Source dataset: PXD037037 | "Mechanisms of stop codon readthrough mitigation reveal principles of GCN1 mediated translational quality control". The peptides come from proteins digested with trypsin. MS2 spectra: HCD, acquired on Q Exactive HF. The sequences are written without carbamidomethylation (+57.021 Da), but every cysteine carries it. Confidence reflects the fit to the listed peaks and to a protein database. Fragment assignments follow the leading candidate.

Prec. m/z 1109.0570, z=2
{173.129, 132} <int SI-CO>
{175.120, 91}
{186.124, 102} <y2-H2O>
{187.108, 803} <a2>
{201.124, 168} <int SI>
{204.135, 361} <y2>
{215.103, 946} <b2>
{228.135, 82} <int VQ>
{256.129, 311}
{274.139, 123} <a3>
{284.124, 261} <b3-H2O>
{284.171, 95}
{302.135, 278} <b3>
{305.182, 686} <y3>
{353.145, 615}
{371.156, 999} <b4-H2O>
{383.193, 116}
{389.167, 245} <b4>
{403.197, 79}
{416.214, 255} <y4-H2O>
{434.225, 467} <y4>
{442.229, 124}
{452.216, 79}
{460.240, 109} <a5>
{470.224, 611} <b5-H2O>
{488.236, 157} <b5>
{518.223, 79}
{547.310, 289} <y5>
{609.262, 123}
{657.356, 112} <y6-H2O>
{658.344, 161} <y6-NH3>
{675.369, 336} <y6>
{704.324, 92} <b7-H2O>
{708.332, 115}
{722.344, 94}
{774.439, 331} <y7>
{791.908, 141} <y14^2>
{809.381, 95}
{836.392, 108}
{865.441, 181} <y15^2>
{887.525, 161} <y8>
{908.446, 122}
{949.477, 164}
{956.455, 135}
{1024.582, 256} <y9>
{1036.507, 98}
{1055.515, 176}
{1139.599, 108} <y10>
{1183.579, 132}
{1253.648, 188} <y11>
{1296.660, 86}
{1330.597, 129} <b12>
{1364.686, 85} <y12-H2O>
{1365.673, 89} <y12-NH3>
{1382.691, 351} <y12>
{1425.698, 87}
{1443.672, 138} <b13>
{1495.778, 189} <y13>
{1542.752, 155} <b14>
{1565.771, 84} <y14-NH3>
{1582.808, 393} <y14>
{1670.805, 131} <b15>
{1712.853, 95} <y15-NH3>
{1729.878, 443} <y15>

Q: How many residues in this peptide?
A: It has 20 residues.

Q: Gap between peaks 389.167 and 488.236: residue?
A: With a residue mass of 99.068, valine (V) matches the gap of 99.069.

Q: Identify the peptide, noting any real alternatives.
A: DVSSVFSIENDHLVQIETGK
Probability correct: 99%

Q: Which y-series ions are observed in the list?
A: y2, y3, y4, y5, y6, y7, y8, y9, y10, y11, y12, y13, y14 and y15.

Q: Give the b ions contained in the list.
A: b2, b3, b4, b5, b12, b13, b14 and b15.

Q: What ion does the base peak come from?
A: m/z: 371.156 | Ion: b4-H2O | Description: the first 4 residues (DVSS), charge 1+ after loss of water

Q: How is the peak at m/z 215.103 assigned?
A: m/z 215.103: b2, the first 2 residues (DV), charge 1+.